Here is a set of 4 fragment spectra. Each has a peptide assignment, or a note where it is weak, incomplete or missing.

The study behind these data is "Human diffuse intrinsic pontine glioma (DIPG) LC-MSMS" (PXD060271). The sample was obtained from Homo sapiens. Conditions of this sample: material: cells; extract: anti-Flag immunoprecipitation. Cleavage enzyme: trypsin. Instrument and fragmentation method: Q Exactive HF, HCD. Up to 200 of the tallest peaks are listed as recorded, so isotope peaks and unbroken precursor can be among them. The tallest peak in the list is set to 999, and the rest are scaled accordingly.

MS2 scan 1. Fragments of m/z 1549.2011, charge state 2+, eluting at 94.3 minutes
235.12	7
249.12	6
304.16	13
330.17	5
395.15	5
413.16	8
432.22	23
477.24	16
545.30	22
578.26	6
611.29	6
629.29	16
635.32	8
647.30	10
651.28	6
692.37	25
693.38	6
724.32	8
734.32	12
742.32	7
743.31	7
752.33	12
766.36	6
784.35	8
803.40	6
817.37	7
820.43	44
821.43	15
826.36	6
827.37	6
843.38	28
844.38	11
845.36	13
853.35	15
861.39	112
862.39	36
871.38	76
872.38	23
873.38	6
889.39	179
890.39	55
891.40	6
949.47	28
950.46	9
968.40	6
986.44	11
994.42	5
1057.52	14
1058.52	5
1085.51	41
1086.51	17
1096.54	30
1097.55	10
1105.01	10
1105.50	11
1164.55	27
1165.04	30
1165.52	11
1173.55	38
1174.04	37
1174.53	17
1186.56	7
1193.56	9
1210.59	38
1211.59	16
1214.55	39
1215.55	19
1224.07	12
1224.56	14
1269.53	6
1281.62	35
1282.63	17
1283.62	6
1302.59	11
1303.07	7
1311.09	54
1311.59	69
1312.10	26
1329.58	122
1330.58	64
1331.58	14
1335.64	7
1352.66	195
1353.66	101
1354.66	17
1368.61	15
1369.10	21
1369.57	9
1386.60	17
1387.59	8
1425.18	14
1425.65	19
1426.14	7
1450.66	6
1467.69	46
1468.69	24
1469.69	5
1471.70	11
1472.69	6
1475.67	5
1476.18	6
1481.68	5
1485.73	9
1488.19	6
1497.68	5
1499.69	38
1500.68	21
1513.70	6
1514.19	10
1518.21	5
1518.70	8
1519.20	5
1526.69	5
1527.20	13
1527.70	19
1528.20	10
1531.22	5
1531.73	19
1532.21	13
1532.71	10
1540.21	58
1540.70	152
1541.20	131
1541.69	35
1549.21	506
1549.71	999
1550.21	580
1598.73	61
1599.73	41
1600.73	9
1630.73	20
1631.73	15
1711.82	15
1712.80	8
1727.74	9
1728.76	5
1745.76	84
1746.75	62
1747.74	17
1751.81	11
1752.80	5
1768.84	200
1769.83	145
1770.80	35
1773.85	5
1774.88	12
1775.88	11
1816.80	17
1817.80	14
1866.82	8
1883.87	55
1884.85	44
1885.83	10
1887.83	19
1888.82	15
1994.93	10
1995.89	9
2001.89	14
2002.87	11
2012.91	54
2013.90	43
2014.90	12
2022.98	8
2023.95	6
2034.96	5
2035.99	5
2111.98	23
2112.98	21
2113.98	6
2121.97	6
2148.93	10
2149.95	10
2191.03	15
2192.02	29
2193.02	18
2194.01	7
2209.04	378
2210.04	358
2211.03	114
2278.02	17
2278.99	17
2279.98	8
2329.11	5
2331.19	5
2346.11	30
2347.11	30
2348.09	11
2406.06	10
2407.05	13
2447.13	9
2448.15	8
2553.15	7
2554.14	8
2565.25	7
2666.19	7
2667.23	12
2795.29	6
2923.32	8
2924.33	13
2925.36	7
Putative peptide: FTLDC[Propionamide]THPVEDGIMDAANFEQFLQER
Confidence: highly likely
Close rivals: nothing close
Peak identities:
  304.16 y2
  432.22 y3
  545.30 y4
  692.37 y5
  820.43 y6
  949.47 y7
  1096.54 y8
  1210.59 y9
  1281.62 y10
  1352.66 y11
  1467.69 y12
  1598.73 y13
  1711.82 y14
  1768.84 y15
  1883.87 y16
  2012.91 y17
  2111.98 y18
  2209.04 y19
  1105.01 y19++
  2346.11 y20
  1173.55 y20++
  2447.13 y21
  1224.07 y21++
  1311.09 y22++
  1368.61 y23++
  1425.18 y24++
  1475.67 y25++
  249.12 b2
  477.24 b4
  651.28 b5
  752.33 b6
  889.39 b7
  986.44 b8
  1085.51 b9
  1214.55 b10
  1329.58 b11
  1386.60 b12
  1499.69 b13
  1630.73 b14
  1745.76 b15
  1816.80 b16
  1887.83 b17
  2001.89 b18
  2148.93 b19
  2278.02 b20
  2406.06 b21
  2553.15 b22
  2666.19 b23
  2923.32 b25
  803.40 y6-NH3
  1193.56 y9-NH3
  1335.64 y11-NH3
  1450.66 y12-NH3
  1751.81 y15-NH3
  1866.82 y16-NH3
  1994.93 y17-H2O
  1995.89 y17-NH3
  2191.03 y19-H2O
  2192.02 y19-NH3
  1164.55 y20-H2O++
  1302.59 y22-NH3++
  734.32 b6-H2O
  871.38 b7-H2O
  1481.68 b13-H2O
  1727.74 b15-H2O
  861.39 a7
  1057.52 a9
  1186.56 a10
  1471.70 a13
  1540.21 precursor-H2O++
  1540.70 precursor-NH3++
  1549.21 precursor++
  235.12 internal HP
  330.17 internal TLD
  395.15 internal C[Propionamide]TH-H2O
  413.16 internal C[Propionamide]TH
  693.38 y5 iso1
  821.43 y6 iso1
  862.39 a7 iso1
  872.38 b7-H2O iso1
  873.38 b7-H2O iso2
  890.39 b7 iso1
  891.40 b7 iso2
  1058.52 a9 iso1
  1086.51 b9 iso1
  1097.55 y8 iso1
  1165.04 y20-H2O++ iso1
  1174.04 y20++ iso1
  1211.59 y9 iso1
  1215.55 b10 iso1
  1282.63 y10 iso1
  1283.62 y10 iso2
  1311.59 y22++ iso1
  1312.10 y22++ iso2
  1330.58 b11 iso1
  1331.58 b11 iso2
  1353.66 y11 iso1
  1354.66 y11 iso2
  1468.69 y12 iso1
  1469.69 y12 iso2
  1476.18 y25++ iso1
  1500.68 b13 iso1
  1541.20 precursor-NH3++ iso1
  1541.69 precursor-NH3++ iso2
  1549.71 precursor++ iso1
  1550.21 precursor++ iso2
  1599.73 y13 iso1
  1600.73 y13 iso2
  1631.73 b14 iso1
  1746.75 b15 iso1
  1752.80 y15-NH3 iso1
  1769.83 y15 iso1
  1817.80 b16 iso1
  2013.90 y17 iso1
  2014.90 y17 iso2
  2112.98 y18 iso1
  2113.98 y18 iso2
  2149.95 b19 iso1
  2193.02 y19-NH3 iso1
  2194.01 y19-NH3 iso2
  2210.04 y19 iso1
  2211.03 y19 iso2
  2347.11 y20 iso1
  2407.05 b21 iso1
  2448.15 y21 iso1
  2554.14 b22 iso1
  2924.33 b25 iso1

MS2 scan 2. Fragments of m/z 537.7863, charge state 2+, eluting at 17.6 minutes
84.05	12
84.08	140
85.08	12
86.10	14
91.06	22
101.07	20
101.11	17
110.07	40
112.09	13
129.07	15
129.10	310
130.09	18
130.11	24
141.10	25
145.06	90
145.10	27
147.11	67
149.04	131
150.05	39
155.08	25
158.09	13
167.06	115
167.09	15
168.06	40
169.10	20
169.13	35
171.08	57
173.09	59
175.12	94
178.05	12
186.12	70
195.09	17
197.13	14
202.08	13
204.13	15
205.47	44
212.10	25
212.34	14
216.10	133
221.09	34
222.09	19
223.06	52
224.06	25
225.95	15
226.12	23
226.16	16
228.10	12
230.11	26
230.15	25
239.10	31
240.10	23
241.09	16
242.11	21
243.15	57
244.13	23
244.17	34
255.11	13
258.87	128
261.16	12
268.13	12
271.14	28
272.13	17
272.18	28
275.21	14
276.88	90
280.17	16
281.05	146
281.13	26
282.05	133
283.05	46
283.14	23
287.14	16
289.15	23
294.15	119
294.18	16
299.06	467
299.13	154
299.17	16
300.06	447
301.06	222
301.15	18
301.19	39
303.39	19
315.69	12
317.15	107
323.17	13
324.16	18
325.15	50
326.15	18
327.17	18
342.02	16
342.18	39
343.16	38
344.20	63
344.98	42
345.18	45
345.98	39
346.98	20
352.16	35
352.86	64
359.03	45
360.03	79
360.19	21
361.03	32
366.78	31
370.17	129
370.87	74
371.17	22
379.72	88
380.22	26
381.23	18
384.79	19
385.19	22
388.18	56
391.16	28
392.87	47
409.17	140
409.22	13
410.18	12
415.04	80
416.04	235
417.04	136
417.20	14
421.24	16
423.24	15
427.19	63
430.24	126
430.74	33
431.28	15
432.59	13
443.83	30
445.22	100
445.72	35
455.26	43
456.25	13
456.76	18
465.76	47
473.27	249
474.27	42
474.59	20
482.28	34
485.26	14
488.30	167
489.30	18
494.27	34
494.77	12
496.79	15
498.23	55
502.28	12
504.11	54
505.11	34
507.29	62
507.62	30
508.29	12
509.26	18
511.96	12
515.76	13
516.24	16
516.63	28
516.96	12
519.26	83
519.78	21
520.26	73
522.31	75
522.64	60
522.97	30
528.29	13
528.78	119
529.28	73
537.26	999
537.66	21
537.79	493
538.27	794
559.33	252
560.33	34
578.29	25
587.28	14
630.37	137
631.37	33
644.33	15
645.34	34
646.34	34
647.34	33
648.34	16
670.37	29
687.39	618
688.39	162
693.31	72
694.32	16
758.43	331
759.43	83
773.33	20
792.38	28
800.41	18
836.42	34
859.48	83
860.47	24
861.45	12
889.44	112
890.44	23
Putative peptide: SGATAGAAGGR[Methyl]GK
Confidence: highly likely
Close rivals: nothing close
Peak identities:
  147.11 y1
  204.13 y2
  488.30 y5
  559.33 y6
  280.17 y6++
  630.37 y7
  315.69 y7++
  687.39 y8
  344.20 y8++
  758.43 y9
  379.72 y9++
  859.48 y10
  430.24 y10++
  465.76 y11++
  494.27 y12++
  145.06 b2
  216.10 b3
  317.15 b4
  388.18 b5
  516.24 b7
  587.28 b8
  129.10 y1-H2O
  130.09 y1-NH3
  186.12 y2-H2O
  670.37 y8-NH3
  421.24 y10-H2O++
  456.76 y11-H2O++
  485.26 y12-H2O++
  299.13 b4-H2O
  370.17 b5-H2O
  427.19 b6-H2O
  498.23 b7-H2O
  289.15 a4
  360.19 a5
  528.78 precursor-H2O++
  537.79 precursor++
  212.10 internal GAT-H2O
  226.12 internal ATA-H2O
  230.11 internal GAT
  244.13 internal ATA
  271.14 internal AGAA
  301.15 internal GATA
  84.08 imm K-NH3
  101.11 imm K
  85.08 imm K-NH3 iso1
  130.11 y1-H2O iso1
  371.17 b5-H2O iso1
  380.22 y9++ iso1
  430.74 y10++ iso1
  489.30 y5 iso1
  494.77 y12++ iso1
  529.28 precursor-H2O++ iso1
  560.33 y6 iso1
  631.37 y7 iso1
  688.39 y8 iso1
  759.43 y9 iso1
  860.47 y10 iso1

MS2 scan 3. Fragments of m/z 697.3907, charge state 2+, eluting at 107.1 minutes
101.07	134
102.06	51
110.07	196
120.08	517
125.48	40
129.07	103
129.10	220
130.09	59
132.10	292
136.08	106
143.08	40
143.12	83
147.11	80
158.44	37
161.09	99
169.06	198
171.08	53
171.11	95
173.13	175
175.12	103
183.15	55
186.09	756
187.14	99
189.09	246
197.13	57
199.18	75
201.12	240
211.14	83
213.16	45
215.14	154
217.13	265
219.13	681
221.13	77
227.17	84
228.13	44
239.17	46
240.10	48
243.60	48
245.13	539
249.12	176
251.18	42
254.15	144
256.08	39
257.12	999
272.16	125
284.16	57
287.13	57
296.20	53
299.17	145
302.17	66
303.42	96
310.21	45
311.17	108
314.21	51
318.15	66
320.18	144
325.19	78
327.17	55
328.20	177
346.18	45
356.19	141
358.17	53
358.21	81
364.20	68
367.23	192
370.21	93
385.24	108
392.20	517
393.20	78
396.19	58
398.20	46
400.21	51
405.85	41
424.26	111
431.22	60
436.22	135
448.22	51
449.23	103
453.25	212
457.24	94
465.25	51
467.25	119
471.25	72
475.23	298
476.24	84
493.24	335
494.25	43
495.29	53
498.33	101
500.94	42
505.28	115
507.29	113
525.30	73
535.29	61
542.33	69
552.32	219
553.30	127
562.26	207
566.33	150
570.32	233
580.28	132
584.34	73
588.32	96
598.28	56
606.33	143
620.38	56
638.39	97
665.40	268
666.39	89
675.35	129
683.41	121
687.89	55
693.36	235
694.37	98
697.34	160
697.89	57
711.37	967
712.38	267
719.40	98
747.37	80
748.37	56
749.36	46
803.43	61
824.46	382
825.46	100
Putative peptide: GQAVTLLPFFTSL
Confidence: almost certain
Close rivals: nothing close
Peak identities:
  132.10 y1
  219.13 y2
  320.18 y3
  467.25 y4
  711.37 y6
  824.46 y7
  186.09 b2
  257.12 b3
  356.19 b4
  457.24 b5
  570.32 b6
  683.41 b7
  201.12 y2-H2O
  302.17 y3-H2O
  449.23 y4-H2O
  693.36 y6-H2O
  169.06 b2-NH3
  240.10 b3-NH3
  552.32 b6-H2O
  553.30 b6-NH3
  665.40 b7-H2O
  666.39 b7-NH3
  328.20 a4
  542.33 a6
  143.12 internal AV-CO
  161.09 internal TS-CO
  171.08 internal TS-H2O
  171.11 internal AV
  183.15 internal LP-CO
  187.14 internal TL-CO
  189.09 internal TS
  197.13 internal TL-H2O
  199.18 internal LL-CO
  211.14 internal LP
  215.14 internal TL
  217.13 internal PF-CO
  221.13 internal FT-CO
  227.17 internal LL
  245.13 internal PF
  249.12 internal FT
  254.15 internal AVT-H2O
  272.16 internal AVT
  296.20 internal VTL-H2O
  299.17 internal QAV
  314.21 internal VTL
  358.21 internal LPF
  385.24 internal AVTL
  392.20 internal PFF
  396.19 internal FFT
  493.24 internal PFFT
  505.28 internal LPFF
  580.28 internal PFFTS
  101.07 imm Q
  120.08 imm F
  393.20 internal PFF iso1
  494.25 internal PFFT iso1
  694.37 y6-H2O iso1
  712.38 y6 iso1
  825.46 y7 iso1

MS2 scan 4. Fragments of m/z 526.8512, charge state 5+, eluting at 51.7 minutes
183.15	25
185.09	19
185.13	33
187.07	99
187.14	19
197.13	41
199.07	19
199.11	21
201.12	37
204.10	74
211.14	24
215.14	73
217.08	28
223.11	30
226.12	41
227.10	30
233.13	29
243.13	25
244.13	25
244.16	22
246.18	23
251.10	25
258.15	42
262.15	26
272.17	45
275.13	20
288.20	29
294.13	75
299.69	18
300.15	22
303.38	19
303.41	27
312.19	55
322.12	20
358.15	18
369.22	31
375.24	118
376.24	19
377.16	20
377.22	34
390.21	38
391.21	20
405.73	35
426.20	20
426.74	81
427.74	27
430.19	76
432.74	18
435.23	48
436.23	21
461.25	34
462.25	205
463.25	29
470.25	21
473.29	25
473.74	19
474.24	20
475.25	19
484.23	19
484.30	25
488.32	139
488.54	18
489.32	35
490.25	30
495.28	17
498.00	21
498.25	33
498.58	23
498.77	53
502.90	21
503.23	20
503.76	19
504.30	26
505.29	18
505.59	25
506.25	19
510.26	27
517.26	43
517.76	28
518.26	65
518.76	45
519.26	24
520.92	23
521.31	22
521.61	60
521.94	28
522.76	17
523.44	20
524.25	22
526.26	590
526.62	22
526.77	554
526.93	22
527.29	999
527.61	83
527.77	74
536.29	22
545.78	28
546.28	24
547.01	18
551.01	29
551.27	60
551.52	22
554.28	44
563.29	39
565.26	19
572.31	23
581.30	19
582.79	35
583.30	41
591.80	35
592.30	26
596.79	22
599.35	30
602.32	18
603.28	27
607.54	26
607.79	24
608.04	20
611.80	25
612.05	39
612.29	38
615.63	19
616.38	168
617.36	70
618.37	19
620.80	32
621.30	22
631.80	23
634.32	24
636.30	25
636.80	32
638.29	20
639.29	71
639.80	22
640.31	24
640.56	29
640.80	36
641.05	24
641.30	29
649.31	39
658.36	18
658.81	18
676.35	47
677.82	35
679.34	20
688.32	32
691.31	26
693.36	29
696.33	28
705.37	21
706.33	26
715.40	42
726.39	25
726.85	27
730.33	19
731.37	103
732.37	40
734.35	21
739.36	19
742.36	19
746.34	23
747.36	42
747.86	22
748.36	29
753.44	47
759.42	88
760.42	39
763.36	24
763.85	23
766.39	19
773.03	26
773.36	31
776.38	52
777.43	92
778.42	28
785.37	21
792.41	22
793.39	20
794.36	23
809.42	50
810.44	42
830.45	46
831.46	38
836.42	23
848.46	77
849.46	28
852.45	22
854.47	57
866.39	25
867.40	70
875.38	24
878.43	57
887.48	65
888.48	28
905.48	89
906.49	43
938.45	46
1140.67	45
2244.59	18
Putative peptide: ADKDYH[Carbamidomethyl]FKVDNDENEHQLSLR
Confidence: less likely
Close rivals: ADKDYHFKVDNDE[Carbamidomethyl]NEHQLSLR - less likely; ADKDYHFK[Carbamidomethyl]VDNDENEHQLSLR - less likely; ADKDYHFKVD[Carbamidomethyl]NDENEHQLSLR - less likely
Peak identities, assuming the first:
  288.20 y2
  375.24 y3
  488.32 y4
  616.38 y5
  753.44 y6
  377.22 y6++
  498.77 y8++
  563.29 y9++
  620.80 y10++
  677.82 y11++
  734.35 y17+++
  187.07 b2
  430.19 b4
  426.20 b10+++
  599.35 y5-NH3
  299.69 y5-H2O++
  432.74 y7-H2O++
  490.25 y8-NH3++
  554.28 y9-H2O++
  611.80 y10-H2O++
  612.29 y10-NH3++
  523.44 precursor-NH3^5
  470.25 internal H[Carbamidomethyl]FK
  376.24 y3 iso1
  489.32 y4 iso1